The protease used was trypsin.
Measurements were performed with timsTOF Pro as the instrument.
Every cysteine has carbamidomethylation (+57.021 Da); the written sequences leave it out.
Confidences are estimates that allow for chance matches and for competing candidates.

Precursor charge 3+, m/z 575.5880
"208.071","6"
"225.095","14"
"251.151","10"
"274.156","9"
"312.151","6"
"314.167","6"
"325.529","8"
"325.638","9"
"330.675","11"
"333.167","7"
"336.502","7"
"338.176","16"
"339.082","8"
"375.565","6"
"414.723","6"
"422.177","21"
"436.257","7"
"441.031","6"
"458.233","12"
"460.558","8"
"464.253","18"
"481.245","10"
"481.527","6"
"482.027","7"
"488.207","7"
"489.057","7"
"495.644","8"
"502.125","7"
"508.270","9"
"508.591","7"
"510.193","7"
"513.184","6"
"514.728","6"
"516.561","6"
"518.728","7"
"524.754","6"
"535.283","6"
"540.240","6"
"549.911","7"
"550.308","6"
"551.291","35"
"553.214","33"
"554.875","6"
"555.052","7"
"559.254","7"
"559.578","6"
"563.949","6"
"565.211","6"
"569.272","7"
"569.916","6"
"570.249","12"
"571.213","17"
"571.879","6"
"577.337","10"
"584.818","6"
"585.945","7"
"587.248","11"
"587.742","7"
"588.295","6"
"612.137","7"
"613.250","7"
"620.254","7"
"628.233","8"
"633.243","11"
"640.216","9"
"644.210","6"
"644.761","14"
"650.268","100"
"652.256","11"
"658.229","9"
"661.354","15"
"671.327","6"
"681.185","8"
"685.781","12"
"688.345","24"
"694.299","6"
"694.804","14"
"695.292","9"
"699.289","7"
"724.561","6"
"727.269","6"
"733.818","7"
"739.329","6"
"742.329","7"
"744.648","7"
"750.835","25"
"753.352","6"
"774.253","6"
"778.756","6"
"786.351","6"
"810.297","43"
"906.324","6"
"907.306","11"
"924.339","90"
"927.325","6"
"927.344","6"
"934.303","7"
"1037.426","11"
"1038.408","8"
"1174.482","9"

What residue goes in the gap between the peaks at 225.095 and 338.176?
A gap of 113.081 fits leucine or isoleucine (L/I), residue mass 113.084.

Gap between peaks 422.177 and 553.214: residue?
The spacing of 131.037 matches methionine (M), whose residue mass is 131.040.

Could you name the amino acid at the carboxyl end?
R, that is, arginine.

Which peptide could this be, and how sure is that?
- SHLVNHLNCPMCSR (99%)

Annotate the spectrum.
| m/z | ion |
|---|---|
| 225.095 | b2 |
| 325.638 | y5^2 |
| 338.176 | b3 |
| 422.177 | y3 |
| 458.233 | b8^2 |
| 464.253 | internal-HLVN |
| 551.291 | b5 |
| 553.214 | y4 |
| 569.916 | precursor-NH3^3 |
| 570.249 | precursor-NH3^3 iso1 |
| 587.742 | y9^2 |
| 633.243 | y5-NH3 |
| 644.761 | y10^2 |
| 650.268 | y5 |
| 671.327 | b6-NH3 |
| 685.781 | y11-NH3^2 |
| 688.345 | b6 |
| 694.299 | y11^2 |
| 742.329 | y12-NH3^2 |
| 750.835 | y12^2 |
| 810.297 | y6 |
| 906.324 | y7-H2O |
| 907.306 | y7-NH3 |
| 924.339 | y7 |
| 1037.426 | y8 |
| 1174.482 | y9 |

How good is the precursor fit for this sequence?
We calculate m/z 575.5974, so the error is -16.4 ppm.

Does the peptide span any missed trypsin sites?
Count: 0.

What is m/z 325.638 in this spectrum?
m/z 325.638 is due to y5^2, that is, the last 5 residues (PMCSR), charge 2+.

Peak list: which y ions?
y3, y4, y5, y6, y7, y8, y9, y10, y11 and y12.